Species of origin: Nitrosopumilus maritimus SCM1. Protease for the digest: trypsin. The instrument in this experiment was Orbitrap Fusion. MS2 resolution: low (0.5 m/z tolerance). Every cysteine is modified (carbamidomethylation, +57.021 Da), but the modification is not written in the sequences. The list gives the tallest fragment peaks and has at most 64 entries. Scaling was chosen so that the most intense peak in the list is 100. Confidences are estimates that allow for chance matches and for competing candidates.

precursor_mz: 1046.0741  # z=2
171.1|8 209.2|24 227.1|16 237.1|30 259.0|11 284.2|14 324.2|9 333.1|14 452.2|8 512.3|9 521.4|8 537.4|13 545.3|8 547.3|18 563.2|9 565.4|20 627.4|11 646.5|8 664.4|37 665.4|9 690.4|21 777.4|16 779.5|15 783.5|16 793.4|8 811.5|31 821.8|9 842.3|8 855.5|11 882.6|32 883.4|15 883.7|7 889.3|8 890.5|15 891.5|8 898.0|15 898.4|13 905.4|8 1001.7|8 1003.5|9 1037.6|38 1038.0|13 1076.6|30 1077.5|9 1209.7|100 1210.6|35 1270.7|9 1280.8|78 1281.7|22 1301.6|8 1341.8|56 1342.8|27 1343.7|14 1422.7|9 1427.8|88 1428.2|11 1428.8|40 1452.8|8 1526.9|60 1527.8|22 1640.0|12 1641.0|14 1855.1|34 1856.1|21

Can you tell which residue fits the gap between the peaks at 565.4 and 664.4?
The interval measures 99.0 and matches valine (V), residue mass 99.1.

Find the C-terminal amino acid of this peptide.
R, arginine.

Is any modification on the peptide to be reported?
The answer is no.

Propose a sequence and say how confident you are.
HVNTLVFAPETAAINQPIR, very high

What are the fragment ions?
{"a2": 209.2, "b2": 237.1, "b3-H2O": 333.1, "b4": 452.2, "a5": 537.4, "b5-H2O": 547.3, "b5": 565.4, "y5": 627.4, "b6-H2O": 646.5, "b6": 664.4, "b6 M+1": 665.4, "a7": 783.5, "b7-H2O": 793.4, "y7 or b7": 811.5, "y8 or b8": 882.6, "y11": 1209.7, "y11 M+1": 1210.6, "y12": 1280.8, "y12 M+1": 1281.7, "y13": 1427.8, "y14": 1526.9, "y14 M+1": 1527.8, "y15": 1640.0, "y15 M+1": 1641.0, "y17": 1855.1, "y17 M+1": 1856.1}

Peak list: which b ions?
b2, b4, b5 and b6.

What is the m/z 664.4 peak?
The peak at m/z 664.4 is assigned to b6, which represents the first 6 residues (HVNTLV), charge 1+.

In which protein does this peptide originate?
Uncharacterized protein (Nmar_1546, A9A4Y8), residues 140 to 158.

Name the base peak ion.
The signal at m/z 1209.7 is annotated y11: the last 11 residues (PETAAINQPIR), charge 1+.